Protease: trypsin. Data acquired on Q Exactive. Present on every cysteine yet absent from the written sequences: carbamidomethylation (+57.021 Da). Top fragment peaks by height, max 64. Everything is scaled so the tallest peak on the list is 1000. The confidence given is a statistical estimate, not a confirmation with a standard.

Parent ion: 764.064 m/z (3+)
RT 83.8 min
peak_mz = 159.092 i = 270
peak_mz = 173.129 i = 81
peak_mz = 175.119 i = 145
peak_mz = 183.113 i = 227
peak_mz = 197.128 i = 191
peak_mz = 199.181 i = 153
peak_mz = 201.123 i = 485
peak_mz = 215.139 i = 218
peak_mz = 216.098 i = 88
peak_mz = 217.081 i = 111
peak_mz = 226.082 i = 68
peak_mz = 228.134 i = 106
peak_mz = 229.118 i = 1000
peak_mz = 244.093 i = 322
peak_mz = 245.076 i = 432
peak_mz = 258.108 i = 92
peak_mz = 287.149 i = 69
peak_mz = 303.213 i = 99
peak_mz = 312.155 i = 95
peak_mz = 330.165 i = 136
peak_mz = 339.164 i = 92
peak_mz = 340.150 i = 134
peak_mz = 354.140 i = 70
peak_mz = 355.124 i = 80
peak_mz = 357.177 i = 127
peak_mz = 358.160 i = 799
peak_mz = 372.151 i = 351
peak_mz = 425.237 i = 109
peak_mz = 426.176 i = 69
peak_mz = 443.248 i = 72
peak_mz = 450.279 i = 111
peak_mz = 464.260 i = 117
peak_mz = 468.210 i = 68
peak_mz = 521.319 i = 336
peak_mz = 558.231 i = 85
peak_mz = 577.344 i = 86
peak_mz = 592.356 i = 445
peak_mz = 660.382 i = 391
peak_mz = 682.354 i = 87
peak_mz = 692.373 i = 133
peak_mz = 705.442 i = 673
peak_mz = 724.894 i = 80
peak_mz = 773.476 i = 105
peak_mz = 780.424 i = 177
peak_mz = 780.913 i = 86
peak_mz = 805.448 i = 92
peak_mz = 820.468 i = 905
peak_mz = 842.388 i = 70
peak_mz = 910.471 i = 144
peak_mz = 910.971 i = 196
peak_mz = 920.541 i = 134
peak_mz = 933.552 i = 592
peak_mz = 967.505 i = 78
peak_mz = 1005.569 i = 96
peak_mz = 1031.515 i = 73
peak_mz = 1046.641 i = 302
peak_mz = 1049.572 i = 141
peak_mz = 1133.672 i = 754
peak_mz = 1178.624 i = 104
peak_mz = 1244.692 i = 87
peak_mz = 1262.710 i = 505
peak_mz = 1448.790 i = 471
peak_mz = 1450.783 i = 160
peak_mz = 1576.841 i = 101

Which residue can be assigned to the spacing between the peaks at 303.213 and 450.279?
Subtraction gives 147.066, which matches the residue mass of phenylalanine (F) (147.068).

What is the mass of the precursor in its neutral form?
2289.170 Da, obtained as 3 × (m/z − 1.00728).

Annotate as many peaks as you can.
y2 = 303.213, y3 = 450.279, y4 = 521.319, y5 = 592.356, y6 = 705.442, y7 = 820.468, y8 = 933.552, y9 = 1046.641, y10 = 1133.672, y11 = 1262.710, y12 = 1448.790, y12 2+ = 724.894, y13 = 1576.841, y15 2+ = 910.471, b2 = 229.118, b3 = 358.160, b7 = 842.388, y11-H2O = 1244.692, b3-H2O = 340.150, a2 = 201.123, a3 = 330.165, int. NE-CO = 216.098, int. ES = 217.081, int. NE-H2O = 226.082, int. IN = 228.134, int. NE = 244.093, int. DE = 245.076, int. EQ = 258.108, int. EIN-H2O = 339.164, int. NEQ-H2O = 354.140, int. EIN = 357.177, int. NEQ = 372.151, int. ESLI = 443.248, int. NEQW = 558.231, immonium W = 159.092, y15 2+ isotope = 910.971

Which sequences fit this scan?
IDEINEQWESLIDLAAFRK, confident, 99%